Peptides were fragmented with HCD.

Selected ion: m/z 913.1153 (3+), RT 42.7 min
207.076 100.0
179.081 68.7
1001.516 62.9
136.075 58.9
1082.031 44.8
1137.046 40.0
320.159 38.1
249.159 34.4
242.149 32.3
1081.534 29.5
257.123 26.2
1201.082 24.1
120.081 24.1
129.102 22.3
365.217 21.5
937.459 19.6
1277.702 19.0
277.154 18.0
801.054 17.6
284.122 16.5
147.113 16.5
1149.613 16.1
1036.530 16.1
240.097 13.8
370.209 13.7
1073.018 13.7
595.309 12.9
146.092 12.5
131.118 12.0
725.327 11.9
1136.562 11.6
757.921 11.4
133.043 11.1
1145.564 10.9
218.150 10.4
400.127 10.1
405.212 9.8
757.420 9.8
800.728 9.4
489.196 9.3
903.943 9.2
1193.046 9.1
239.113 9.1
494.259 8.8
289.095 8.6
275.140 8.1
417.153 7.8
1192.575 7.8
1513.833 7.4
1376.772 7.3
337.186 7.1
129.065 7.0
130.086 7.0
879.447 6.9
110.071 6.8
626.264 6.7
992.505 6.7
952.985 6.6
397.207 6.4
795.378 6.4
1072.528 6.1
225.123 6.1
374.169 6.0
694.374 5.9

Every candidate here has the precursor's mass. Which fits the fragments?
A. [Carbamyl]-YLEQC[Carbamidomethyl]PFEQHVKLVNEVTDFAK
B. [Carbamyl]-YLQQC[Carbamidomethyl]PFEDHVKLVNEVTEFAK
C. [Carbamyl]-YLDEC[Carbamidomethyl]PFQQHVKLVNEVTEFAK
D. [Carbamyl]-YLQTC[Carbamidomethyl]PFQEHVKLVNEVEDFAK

Answer: B

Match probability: 0.99
Fragment matches: 110.071 = imm(H); 120.081 = imm(F); 129.102 = y1-H2O; 130.086 = y1-NH3; 133.043 = imm(C(cam)); 136.075 = imm(Y); 147.113 = y1; 179.081 = a1; 207.076 = b1; 218.150 = y2; 242.149 = int. LQ; 257.123 = int. QQ; 289.095 = int. QC[Carbamidomethyl]; 320.159 = b2; 365.217 = y3; 370.209 = int. LQQ; 374.169 = int. PFE; 417.153 = int. QQC[Carbamidomethyl]; 489.196 = int. PFED; 494.259 = y4; 595.309 = y5; 694.374 = y6; 725.327 = int. PFEDHV; 757.420 = y13(2+); 757.921 = y13(2+) M+1; 879.447 = y15(2+); 937.459 = y8; 952.985 = y16(2+); 992.505 = y17-H2O(2+); 1001.516 = y17(2+); 1036.530 = y9; 1072.528 = y18-H2O(2+); 1073.018 = y18-NH3(2+); 1081.534 = y18(2+); 1082.031 = y18(2+) M+1; 1136.562 = y19-H2O(2+); 1137.046 = y19-NH3(2+); 1145.564 = y19(2+); 1149.613 = y10; 1201.082 = y20-NH3(2+); 1277.702 = y11; 1376.772 = y12; 1513.833 = y13